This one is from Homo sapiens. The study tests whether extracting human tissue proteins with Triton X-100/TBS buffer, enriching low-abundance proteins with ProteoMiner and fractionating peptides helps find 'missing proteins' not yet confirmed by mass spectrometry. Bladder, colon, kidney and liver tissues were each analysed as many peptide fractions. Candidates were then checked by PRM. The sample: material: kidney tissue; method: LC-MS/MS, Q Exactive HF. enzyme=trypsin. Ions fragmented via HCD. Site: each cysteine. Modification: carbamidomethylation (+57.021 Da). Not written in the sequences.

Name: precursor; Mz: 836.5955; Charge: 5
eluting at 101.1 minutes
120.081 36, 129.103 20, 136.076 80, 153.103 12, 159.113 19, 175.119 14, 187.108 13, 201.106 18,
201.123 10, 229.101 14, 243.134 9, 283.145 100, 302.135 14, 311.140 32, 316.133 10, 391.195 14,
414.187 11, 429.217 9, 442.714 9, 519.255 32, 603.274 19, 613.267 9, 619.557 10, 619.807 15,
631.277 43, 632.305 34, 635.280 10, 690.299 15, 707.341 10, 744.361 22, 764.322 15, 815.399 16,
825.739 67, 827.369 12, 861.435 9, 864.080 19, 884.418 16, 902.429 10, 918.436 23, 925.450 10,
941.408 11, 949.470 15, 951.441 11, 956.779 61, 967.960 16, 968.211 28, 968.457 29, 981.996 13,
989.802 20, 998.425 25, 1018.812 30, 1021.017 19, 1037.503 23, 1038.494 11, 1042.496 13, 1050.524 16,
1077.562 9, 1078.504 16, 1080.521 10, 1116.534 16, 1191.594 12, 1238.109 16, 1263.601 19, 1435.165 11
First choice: YFPMSLSDLASVDYDPFMHLESLKEPEPLHSPDSER [0.99]
Mods: none
Error: +2.9 ppm
Bonds covered: 19 of 35
Protein: Ral GTPase-activating protein subunit alpha-1 (RALGAPA1, Q6GYQ0)
Order not shown by the fragments: Y1-F2, P3-D8, P16-F17, E21-E25, P26-E27, P28-L29, H30-S31, P32-D33, S34-E35
Peak identities:
| m/z | ion |
|---|---|
| 283.145 | a2 |
| 136.076 | imm. Y |
| 825.739 | y21 3+ |
| 956.779 | y24 3+ |
| 631.277 | internal PMSLSD |
| 120.081 | imm. F |
| 632.305 | y11 2+ |
| 519.255 | y9 2+ |
| 311.140 | b2 |
| 1018.812 | y26 3+ |
| 918.436 | y23 3+ |
| 1037.503 | y9 |
| 744.361 | y19 3+ |
| 989.802 | y25 3+ |
| 159.113 | internal SV-CO |
| 1263.601 | y11 |
| 864.080 | y22 3+ |
| 603.274 | y5 |
| 201.106 | internal PM-CO |
| 1238.109 | y21 2+ |
| 1050.524 | y18 2+ |
| 391.195 | y3 |
| 175.119 | y1 |
| 229.101 | internal PM |
| 302.135 | internal SVD |
| 981.996 | y17 2+ |
| 1042.496 | y27 3+ |
| 187.108 | internal SV |
| 827.369 | y7 |
| 941.408 | b8 |
| 414.187 | y7 2+ |
| 316.133 | internal PMS |
| 201.123 | internal SL |
| 925.450 | y16 2+ |
| 429.217 | internal PMSL |
| 243.134 | internal LE |